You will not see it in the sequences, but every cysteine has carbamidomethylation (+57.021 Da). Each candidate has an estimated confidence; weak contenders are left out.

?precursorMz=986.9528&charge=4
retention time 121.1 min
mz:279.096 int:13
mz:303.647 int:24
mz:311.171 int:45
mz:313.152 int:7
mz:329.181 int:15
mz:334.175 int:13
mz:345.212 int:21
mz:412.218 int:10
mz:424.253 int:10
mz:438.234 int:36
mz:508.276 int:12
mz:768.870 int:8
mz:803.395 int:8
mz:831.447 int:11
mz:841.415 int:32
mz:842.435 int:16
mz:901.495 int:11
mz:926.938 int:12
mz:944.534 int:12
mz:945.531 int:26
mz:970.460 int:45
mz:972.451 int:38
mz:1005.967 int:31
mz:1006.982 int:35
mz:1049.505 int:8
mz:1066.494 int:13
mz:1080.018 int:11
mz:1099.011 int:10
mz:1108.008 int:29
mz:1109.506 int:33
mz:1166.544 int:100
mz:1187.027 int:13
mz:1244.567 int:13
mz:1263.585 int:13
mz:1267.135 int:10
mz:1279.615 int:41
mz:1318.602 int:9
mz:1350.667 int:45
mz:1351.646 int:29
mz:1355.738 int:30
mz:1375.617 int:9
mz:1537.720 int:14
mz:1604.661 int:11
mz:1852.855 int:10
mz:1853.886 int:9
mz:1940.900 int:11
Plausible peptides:
#1 IQSITDYSSAIDYDGTGFASGGTTWAIGHMGFAQGFSK	strong
Elemental formula: C176H254N44O58S; Precursor mass error: -4.5 ppm; Matched intensity: 62%; Backbone bonds with an ion: 16 of 37; Organism: Streptococcus mutans; Order not fixed by the main ion series: I1-S3, I4-A10, I11-Y13, G15-T16, G17-F18, G21-T24, G31-Q34, G35-K38
Annotation:
| m/z | ion |
|---|---|
| 279.096 | int. DY |
| 311.171 | b3-H2O |
| 329.181 | b3 |
| 424.253 | b4-H2O |
| 438.234 | y4 |
| 768.870 | y14++ |
| 803.395 | b7-H2O |
| 841.415 | y8 |
| 926.938 | y18++ |
| 970.460 | y19++ |
| 972.451 | y9 |
| 1005.967 | y20++ |
| 1066.494 | b10 |
| 1099.011 | y22-H2O++ |
| 1108.008 | y22++ |
| 1109.506 | y10 |
| 1166.544 | y11 |
| 1187.027 | y24++ |
| 1244.567 | y25++ |
| 1279.615 | y12 |
| 1350.667 | y13 |
| 1852.855 | y18 |

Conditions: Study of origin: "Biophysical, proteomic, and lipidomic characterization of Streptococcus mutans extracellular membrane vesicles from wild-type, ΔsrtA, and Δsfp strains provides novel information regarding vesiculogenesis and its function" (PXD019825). The sample was taken from Streptococcus mutans serotype C. Sample conditions: material: cytoplasmic membrane; medium: Terleckyj defined medium; genotype: srtA deletion. Digestion enzyme: trypsin. Spectra were acquired on Q Exactive HF.